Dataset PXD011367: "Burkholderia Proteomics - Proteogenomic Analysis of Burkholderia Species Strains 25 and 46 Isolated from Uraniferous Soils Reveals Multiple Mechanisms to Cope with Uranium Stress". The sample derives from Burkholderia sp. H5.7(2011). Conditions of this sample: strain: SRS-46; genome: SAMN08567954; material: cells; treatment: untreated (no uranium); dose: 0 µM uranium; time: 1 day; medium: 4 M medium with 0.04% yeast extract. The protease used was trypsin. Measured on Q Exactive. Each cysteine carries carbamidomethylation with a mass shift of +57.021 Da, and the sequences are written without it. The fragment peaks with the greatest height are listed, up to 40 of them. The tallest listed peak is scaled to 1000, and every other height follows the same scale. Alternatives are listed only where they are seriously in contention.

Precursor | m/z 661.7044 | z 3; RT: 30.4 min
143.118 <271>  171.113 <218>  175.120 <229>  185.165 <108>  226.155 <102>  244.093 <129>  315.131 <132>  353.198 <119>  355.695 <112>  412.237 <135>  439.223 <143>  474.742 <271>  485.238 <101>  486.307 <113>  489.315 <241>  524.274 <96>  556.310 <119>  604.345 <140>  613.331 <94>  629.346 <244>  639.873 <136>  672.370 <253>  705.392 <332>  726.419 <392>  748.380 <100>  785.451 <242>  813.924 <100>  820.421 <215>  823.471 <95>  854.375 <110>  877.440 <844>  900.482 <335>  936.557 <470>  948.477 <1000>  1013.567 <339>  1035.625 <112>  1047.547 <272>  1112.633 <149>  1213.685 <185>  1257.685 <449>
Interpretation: VANEAKIPLVAGDTDSVKR
Probability correct: 0.99
Alternatives: none
Modified residues: none; Calculated mass: 1982.0797 Da; Precursor mass error: +5.9 ppm; Matched intensity: 76%
Peak annotations: a2 = 143.12, b2 = 171.11, y1 = 175.12, internal NE = 244.09, internal ANE = 315.13, y6(2+) = 353.20, b8(2+) = 412.24, y8(2+) = 439.22, y9(2+) = 474.74, b5 = 485.24, y4 = 489.32, y10(2+) = 524.27, y5 = 604.35, b6 = 613.33, y12(2+) = 629.35, y6 = 705.39, b7 = 726.42, y15(2+) = 785.45, y7 = 820.42, b8 = 823.47, y8 = 877.44, b9 = 936.56, y9 = 948.48, b10 = 1035.63, y10 = 1047.55, y12 = 1257.69